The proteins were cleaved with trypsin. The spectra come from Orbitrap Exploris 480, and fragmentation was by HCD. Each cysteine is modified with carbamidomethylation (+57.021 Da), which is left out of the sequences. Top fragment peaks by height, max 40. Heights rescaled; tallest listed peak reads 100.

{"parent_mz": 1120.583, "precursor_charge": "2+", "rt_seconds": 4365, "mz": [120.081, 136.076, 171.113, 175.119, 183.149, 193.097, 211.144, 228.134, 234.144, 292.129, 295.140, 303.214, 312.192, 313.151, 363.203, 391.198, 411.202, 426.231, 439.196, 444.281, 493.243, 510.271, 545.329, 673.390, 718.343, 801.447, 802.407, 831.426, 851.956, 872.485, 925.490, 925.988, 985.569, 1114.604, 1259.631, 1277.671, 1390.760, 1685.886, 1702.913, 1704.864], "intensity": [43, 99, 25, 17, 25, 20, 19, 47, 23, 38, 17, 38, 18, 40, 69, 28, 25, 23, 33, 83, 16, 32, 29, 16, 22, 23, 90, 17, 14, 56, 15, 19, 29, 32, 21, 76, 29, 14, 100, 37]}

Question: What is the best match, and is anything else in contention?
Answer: VAGYFPSQIYEIAQQTPLSK (99%)

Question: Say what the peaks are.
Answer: imm F at 120.081; imm Y at 136.076; b2 at 171.113; int PL-CO at 183.149; int PL at 211.144; b3 at 228.134; y2 at 234.144; int AGY at 292.129; int PSQ-H2O at 295.140; int TPL at 312.192; int PSQ at 313.151; a4 at 363.203; b4 at 391.198; int AGYF at 439.196; y4 at 444.281; y5 at 545.329; y6 at 673.390; int PSQIYE at 718.343; y7 at 801.447; y15²⁺ at 851.956; y8 at 872.485; y16²⁺ at 925.490; y16²⁺ M+1 at 925.988; y9 at 985.569; y10 at 1114.604; y11 at 1277.671; y12 at 1390.760; y15-NH3 at 1685.886; y15 at 1702.913